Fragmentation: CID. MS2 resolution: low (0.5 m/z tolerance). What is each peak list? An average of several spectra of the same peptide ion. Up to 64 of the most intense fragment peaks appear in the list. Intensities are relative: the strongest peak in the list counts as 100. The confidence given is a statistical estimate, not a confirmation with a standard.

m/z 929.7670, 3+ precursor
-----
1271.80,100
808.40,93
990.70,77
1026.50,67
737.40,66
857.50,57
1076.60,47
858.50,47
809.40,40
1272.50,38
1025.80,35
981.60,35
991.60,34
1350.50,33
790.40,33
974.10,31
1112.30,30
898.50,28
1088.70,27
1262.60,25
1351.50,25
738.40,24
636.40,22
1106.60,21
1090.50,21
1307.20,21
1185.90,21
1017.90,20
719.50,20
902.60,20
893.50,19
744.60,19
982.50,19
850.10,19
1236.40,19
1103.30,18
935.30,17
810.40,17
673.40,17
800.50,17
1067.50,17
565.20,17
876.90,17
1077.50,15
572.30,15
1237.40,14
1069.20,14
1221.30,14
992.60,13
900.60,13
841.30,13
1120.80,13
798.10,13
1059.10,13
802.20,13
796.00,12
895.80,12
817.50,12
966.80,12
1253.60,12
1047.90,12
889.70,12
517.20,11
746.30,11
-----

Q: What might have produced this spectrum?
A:
1) SLDDGFM[+15.9949]HAVFNPSFNALATAM[+15.9949]ATAR (secure)

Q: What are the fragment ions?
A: y(5) 565.20 | y(6) +A 636.40 | y(7) +T 737.40 | y(8) +A 808.40 | y(10) +AL 992.60 | y(11) +N 1106.60 | y(12) +F 1253.60 | y(14) 2+ +PS 719.50 | y(16) 2+ +FN 850.10 | y(18) 2+ +AV 935.30 | b(16) 2+ 898.50 | b(18) 2+ +AL 990.70 | b(19) 2+ +A 1025.80 | b(20) 2+ +T 1076.60 | b(21) 2+ +A 1112.30 | b(22) 2+ +M[+15.9949] 1185.90 | b(23) 2+ +A 1221.30 | b(24) 2+ +T 1271.80 | b(25) 2+ +A 1307.20 | b(18)-H2O 2+ 981.60 | b(24)-H2O 2+ 1262.60 | y(25) 2+ or b(12) 1350.50 | y(7) 13C 738.40 | y(8) 13C 809.40

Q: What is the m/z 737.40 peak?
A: m/z 737.40 is labelled y(7), which refers to the last 7 residues (TAMATAR), charge 1+.